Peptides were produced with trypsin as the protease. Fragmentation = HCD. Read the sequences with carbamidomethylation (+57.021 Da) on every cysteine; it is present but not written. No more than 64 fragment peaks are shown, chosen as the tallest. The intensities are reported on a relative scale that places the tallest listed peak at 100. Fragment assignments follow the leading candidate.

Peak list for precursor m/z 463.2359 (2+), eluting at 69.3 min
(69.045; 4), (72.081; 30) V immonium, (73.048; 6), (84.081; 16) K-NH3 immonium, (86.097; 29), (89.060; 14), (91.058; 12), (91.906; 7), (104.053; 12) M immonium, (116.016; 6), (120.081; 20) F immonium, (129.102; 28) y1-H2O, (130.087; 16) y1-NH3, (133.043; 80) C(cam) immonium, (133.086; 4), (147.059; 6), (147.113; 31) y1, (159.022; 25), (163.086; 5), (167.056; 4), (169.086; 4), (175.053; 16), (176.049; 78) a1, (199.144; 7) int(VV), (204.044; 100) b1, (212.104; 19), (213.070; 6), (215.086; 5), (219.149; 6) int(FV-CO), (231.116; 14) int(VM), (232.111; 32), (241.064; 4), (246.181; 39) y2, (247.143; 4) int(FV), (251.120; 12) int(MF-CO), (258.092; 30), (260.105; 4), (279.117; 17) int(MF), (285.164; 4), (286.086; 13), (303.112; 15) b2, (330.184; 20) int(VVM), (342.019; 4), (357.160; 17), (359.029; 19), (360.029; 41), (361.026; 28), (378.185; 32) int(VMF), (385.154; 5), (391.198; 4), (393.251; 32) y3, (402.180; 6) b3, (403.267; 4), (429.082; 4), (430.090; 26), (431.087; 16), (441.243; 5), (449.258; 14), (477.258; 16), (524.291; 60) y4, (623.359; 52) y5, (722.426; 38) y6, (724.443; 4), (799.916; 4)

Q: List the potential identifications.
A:
* [+43.0058]-CVVMFVK, almost certain

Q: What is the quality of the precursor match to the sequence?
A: Referenced to the computed m/z of 463.2353, the error is +1.2 ppm.

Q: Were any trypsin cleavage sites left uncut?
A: Zero.

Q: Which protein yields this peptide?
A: Protein polybromo-1 (PBRM1, Q86U86), residues 1035 to 1041.